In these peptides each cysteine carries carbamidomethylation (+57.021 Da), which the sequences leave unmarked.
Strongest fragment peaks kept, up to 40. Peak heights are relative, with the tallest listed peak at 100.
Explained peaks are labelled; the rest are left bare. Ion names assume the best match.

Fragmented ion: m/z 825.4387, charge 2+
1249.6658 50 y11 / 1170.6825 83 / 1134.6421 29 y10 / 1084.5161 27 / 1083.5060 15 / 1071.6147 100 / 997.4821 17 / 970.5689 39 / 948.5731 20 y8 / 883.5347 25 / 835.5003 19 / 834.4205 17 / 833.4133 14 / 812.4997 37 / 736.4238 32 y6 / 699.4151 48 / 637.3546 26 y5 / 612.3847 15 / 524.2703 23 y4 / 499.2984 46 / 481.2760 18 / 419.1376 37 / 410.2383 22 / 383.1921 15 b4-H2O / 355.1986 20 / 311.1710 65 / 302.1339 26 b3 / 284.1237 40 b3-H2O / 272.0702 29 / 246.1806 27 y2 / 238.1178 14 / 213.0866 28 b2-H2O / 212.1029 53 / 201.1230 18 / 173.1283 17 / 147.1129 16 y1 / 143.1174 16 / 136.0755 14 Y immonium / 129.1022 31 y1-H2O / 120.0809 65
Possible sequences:
* ETAVDGELVVLYDVK: 0.99
Modified residues: none
Chemical formula: C74H120N16O26
Mass error: +4.2 ppm
Protein match: Inter-alpha-trypsin inhibitor heavy chain H2 (ITIH2, P19823)
Position in protein: 266-280
Species: Homo sapiens
Neutral mass: 1648.863 Da
Order not fixed by the main ion series: E1-A3, G6-E7, L8-V9, Y12-D13

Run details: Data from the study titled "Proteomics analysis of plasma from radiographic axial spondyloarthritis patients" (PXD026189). This sample is of Homo sapiens origin. Digestion protease: trypsin. Analysis was carried out on Q Exactive HF.